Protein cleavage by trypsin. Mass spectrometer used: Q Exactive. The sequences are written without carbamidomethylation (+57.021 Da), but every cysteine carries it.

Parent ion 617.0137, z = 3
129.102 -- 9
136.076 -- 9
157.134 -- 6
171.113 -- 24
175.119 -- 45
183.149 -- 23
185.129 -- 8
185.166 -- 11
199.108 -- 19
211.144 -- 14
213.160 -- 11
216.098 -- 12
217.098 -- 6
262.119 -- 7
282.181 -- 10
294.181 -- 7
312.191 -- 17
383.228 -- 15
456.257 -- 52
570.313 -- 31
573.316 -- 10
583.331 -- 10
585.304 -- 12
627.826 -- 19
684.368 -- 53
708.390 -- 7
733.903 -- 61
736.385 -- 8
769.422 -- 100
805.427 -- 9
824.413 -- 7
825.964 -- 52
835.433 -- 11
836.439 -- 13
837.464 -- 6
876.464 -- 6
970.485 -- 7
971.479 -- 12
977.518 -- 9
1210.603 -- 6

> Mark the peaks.
157.134: int(LA-CO)
171.113: a2+
175.119: y1+
183.149: int(PL-CO)
185.129: int(LA)
185.166: int(VL-CO)
199.108: b2+
211.144: int(PL)
213.160: int(VL)
282.181: int(PLA)
294.181: b3-H2O+
312.191: b3+
383.228: b4+
456.257: y8++
570.313: y10++
583.331: y16+++
585.304: y5+
627.826: y11++
684.368: y12++
733.903: y13++
769.422: y14++
825.964: y15++
837.464: y7-NH3+

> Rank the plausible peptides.
TPLAVLDLDGLRPTPDR
Probability: 0.99